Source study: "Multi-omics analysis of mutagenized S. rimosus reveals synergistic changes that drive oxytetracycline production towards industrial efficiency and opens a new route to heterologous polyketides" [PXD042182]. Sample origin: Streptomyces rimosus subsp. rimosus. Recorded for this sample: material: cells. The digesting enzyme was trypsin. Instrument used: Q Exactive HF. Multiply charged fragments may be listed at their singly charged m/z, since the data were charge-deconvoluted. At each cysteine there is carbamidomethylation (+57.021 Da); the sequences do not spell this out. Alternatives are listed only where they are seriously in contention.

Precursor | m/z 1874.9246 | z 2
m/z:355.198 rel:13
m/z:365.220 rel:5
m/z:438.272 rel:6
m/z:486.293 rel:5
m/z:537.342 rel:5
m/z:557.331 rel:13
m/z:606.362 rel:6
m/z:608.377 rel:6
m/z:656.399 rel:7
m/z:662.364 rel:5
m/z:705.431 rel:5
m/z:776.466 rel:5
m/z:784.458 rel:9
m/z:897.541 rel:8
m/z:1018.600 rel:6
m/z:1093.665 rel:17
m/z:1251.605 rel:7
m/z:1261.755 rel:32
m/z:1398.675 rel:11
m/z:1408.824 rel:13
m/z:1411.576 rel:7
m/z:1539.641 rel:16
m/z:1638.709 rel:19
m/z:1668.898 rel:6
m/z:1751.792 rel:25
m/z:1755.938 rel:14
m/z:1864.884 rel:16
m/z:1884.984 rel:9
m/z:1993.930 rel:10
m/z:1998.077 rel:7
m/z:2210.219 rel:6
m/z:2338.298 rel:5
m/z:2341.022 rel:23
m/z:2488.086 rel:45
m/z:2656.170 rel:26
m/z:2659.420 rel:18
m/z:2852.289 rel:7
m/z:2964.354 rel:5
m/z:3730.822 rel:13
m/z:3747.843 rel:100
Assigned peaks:
355.198	y3-H2O+
365.220	internal PAPV
438.272	internal PVIQ
486.293	y4+
537.342	internal PVIQV
557.331	y5+
606.362	internal PAPVIQ
608.377	internal PVIQVA
656.399	y6+
662.364	internal PSHQVI
784.458	y7+
897.541	y8+
1093.665	y10+
1261.755	y12+
1408.824	y13+
1411.576	b13+
1539.641	b14+
1638.709	b15+
1668.898	y15+
1751.792	b16+
1755.938	y16+
1864.884	b17+
1884.984	y17+
1993.930	b18+
1998.077	y18+
2210.219	y20+
2341.022	b21+
2488.086	b22+
2659.420	y24+
ID: (pyro)-QTTTGETLCDPSHQVILESMEFPAPVIQVAIEPK (90%)
Modifications: cyclisation to pyroglutamate on the N-terminus | Formula: C165H262N40O55S2 | Calculated monoisotopic mass: 3747.8376 Da | Precursor error: -0.8 ppm | Intensity explained: 66% | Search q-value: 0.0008 | Source protein: Elongation factor G (fusA1, A0ABY3Z3I9) | Organism: Streptomyces rimosus | Order not shown by the fragments: Q1-D10, P11-H13, M20-E21, P23-A24, P25-V26, I31-K34